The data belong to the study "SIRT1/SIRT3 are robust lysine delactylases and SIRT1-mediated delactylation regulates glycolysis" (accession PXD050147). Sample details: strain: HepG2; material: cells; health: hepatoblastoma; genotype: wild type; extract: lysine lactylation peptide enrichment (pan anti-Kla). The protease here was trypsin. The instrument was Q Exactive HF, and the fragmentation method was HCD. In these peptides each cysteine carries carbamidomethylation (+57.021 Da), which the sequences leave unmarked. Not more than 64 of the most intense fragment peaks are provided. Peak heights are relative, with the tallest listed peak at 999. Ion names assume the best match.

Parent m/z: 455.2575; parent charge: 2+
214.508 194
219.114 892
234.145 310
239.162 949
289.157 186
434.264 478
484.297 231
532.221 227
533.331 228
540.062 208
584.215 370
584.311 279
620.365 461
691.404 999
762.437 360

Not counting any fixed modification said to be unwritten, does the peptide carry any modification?
Yes. What should be reported: lactylation on K6.

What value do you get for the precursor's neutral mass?
908.500 Da, from (m/z − 1.00728) × 2.

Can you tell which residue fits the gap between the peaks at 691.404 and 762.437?
The residue mass of alanine (A) is 71.037, which matches the gap of 71.033.

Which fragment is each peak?
b2 at 219.114 | y2 at 234.145 | y3 at 434.264 | y4 at 533.331 | y5 at 620.365 | y6 at 691.404 | y7 at 762.437

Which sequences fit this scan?
FAASVK(lac)SK (0.90)

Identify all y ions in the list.
y2, y3, y4, y5, y6 and y7.

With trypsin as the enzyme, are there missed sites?
No missed sites.

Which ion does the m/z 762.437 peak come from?
m/z 762.437 is assigned as y7, that is, the last 7 residues (AASVKSK), charge 1+.

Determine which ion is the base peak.
Ion y6 is the peak at m/z 691.404: the last 6 residues (ASVKSK), charge 1+.